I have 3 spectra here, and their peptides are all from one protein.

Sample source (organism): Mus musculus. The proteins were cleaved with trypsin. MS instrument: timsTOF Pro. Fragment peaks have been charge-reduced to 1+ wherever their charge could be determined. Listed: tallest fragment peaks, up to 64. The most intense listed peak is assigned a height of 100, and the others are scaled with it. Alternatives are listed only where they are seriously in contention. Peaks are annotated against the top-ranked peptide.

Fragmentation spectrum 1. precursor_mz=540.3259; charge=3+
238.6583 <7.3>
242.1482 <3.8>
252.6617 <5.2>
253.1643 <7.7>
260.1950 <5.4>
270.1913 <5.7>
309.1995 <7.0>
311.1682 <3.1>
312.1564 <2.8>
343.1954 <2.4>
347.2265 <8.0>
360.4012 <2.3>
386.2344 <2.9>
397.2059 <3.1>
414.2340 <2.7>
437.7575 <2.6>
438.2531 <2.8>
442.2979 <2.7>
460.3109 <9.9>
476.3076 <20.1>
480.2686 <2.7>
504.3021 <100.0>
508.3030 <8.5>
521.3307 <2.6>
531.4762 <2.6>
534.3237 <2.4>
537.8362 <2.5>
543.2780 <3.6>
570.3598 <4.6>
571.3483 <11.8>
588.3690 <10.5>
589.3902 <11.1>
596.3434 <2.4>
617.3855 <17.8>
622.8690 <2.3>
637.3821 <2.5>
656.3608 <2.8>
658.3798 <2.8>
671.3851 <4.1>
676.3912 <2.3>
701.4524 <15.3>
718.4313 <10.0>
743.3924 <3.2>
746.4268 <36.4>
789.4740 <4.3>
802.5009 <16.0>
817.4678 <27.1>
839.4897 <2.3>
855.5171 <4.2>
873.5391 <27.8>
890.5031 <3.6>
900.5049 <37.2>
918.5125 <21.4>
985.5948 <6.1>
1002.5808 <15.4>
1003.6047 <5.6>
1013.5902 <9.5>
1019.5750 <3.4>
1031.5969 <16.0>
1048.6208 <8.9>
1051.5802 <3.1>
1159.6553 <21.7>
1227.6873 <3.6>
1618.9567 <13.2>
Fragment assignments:
* 504.30 = b4
* 900.50 = b8-18
* 746.43 = b6
* 873.54 = y8
* 817.47 = b7
* 1159.66 = b10
* 918.51 = b8
* 476.31 = a4
* 617.39 = b5
* 802.50 = y7
* 1031.60 = b9
* 1002.58 = y9
* 701.45 = y6
* 1618.96 = p
* 571.35 = y5-17
* 589.39 = a5
* 588.37 = y5
* 718.43 = a6
* 460.31 = y4
* 1013.59 = b9-18
* 347.23 = y3
* 253.16 = b2-17
* 309.20 = b5^2+
* 270.19 = b2
* 1003.60 = a9
* 260.20 = y2
* 570.36 = y5-18
* 789.47 = a7
* 671.39 = b12-18^2+
* 242.15 = int LQ
* 442.30 = y4-18
* 414.23 = int ATLQ
* 343.20 = int TLQ
* 534.32 = p-18^3+
First choice: LRPHLEATLQLSLK (confidence 99%)

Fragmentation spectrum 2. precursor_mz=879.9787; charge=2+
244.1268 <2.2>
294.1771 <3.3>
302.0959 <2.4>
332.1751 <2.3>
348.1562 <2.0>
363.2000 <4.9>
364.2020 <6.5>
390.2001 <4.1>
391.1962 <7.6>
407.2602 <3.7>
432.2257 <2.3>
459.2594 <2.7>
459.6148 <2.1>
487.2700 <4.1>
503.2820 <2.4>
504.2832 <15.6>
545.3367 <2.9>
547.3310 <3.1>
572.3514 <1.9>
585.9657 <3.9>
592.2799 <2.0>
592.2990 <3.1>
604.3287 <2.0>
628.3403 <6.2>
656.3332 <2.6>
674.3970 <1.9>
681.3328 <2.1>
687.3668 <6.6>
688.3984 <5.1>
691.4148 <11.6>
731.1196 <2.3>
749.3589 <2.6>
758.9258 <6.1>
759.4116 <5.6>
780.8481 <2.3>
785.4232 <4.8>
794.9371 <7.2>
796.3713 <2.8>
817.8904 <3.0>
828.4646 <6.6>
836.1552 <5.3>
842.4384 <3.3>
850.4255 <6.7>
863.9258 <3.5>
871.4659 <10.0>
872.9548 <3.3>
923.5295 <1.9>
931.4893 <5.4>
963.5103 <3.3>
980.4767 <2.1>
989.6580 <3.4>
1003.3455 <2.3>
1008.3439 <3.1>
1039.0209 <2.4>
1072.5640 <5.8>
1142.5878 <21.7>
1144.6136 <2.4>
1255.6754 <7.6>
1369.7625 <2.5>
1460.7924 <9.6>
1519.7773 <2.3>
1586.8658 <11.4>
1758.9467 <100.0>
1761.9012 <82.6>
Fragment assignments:
* 1758.95 = p
* 1142.59 = y10
* 504.28 = b5
* 691.41 = y6
* 1586.87 = y14
* 871.47 = p-17^2+
* 1255.68 = y11
* 391.20 = b4
* 828.46 = y7
* 628.34 = y11^2+
* 931.49 = b9
* 688.40 = b7
* 363.20 = a4
* 785.42 = b8-17
* 407.26 = y3
* 294.18 = y2
* 244.13 = b3
* 674.40 = y6-17
First choice: TAAFILANEHNVALFK (confidence 99%)

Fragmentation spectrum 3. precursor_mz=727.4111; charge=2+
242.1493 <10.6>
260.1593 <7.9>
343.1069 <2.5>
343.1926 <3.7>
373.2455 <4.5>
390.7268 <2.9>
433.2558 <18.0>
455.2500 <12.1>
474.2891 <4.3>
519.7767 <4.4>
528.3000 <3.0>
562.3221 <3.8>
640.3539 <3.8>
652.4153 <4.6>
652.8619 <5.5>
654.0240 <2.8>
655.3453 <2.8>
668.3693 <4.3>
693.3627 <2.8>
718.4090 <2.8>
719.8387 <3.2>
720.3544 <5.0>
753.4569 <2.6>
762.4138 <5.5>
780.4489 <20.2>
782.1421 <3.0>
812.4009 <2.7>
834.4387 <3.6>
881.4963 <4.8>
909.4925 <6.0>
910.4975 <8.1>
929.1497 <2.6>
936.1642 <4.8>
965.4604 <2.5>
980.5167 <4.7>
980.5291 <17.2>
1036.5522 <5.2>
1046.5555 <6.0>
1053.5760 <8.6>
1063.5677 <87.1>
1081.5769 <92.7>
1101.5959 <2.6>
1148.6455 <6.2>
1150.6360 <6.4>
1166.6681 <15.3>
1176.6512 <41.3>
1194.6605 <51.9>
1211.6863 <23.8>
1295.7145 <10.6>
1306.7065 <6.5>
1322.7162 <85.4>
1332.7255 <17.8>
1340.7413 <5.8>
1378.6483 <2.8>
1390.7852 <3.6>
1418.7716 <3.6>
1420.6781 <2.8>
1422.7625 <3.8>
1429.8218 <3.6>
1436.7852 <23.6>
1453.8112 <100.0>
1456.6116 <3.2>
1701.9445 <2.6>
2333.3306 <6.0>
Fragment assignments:
* 1453.81 = p
* 1081.58 = b9
* 1063.57 = b9-18
* 1322.72 = b11
* 1194.66 = b10
* 1176.65 = b10-18
* 780.45 = b6
* 433.26 = b3
* 980.53 = b8
* 1166.67 = a10
* 455.25 = b7^2+
* 242.15 = y2-18
* 1053.58 = a9
* 260.16 = y2
* 909.49 = b7
* 652.86 = b11-18^2+
* 881.50 = a7
* 373.25 = y3
* 474.29 = y4
* 528.30 = y5-17
* 390.73 = b6^2+
* 718.41 = p-18^2+
First choice: YLRPHLEATLQL (confidence 99%)

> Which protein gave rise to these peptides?
Importin-5 (Ipo5, Q8BKC5).

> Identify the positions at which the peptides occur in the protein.
TAAFILANEHNVALFK (197-212), YLRPHLEATLQL (250-261), LRPHLEATLQLSLK (251-264).

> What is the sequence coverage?
Together they cover 31 out of 1097 residues (3%).